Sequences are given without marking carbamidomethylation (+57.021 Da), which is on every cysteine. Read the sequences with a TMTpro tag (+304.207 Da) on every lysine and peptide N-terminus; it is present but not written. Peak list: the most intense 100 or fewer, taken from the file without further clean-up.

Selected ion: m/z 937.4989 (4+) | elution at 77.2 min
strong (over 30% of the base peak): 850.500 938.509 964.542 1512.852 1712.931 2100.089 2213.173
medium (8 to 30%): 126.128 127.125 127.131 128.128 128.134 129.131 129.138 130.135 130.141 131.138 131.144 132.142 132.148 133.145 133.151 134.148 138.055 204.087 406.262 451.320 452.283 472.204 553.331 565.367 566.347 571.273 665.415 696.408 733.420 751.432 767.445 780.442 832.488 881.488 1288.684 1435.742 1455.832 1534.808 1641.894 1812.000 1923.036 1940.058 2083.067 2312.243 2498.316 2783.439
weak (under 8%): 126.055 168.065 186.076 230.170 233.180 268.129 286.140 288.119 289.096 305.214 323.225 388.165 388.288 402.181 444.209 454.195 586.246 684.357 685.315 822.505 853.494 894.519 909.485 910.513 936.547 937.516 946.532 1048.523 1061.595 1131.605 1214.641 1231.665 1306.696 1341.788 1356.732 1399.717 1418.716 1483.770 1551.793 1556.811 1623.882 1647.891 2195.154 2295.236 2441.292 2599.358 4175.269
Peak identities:
mz,ion
126.128,tag reporter
127.125,tag reporter
127.131,tag reporter
128.128,tag reporter
128.134,tag reporter
129.131,tag reporter
129.138,tag reporter
130.135,tag reporter
130.141,tag reporter
131.138,tag reporter
131.144,tag reporter
132.142,tag reporter
132.148,tag reporter
133.145,tag reporter
133.151,tag reporter
134.148,tag reporter
268.129,internal PST-H2O
286.140,internal PST
288.119,internal TGE
289.096,internal CQ
305.214,tag ion
388.165,internal CQV
402.181,internal ICQ
406.262,b1
451.320,y1
472.204,internal PSTGE
553.331,b2
566.347,y2
571.273,internal PSTGEV
665.415,y3
733.420,b4-H2O
751.432,b4
780.442,y4
822.505,a5
832.488,b5-H2O
850.500,b5
909.485,y5
936.547,a6
946.532,b6-H2O
964.542,b6
1061.595,b7
1131.605,b8-NH3
1231.665,b9-H2O
1288.684,b10-H2O
1306.696,b10
1341.788,y6
1418.716,b11-NH3
1435.742,b11
1455.832,y7
1512.852,y8
1534.808,b12
1623.882,y9-H2O
1641.894,y9
1647.891,b13
1712.931,y10
1812.000,y11
1923.036,y12-NH3
1940.058,y12
2083.067,y13-NH3
2100.089,y13
2195.154,y14-H2O
2213.173,y14
2312.243,y15
2441.292,y16
2498.316,y17
2599.358,y18
2783.439,y20
Interpretation: TFPTVNPSTGEVICQVAEGNKEDVDK
P(correct): 0.99
Alternatives: nothing close
Formula: C144[13C]21H267N35[15N]6O54S | Calculated monoisotopic mass: 3745.9654 Da | Explained intensity: 80% | Source protein: Aldehyde dehydrogenase, mitochondrial (Aldh2, P11884) | Position in protein: 55-80 | Order not fixed by the main ion series: P3-T4

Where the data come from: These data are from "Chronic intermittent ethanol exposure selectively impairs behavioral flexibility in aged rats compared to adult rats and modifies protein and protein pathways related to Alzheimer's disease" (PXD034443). Organism(s): Rattus norvegicus. Protease: trypsin. Measured on Q Exactive HF.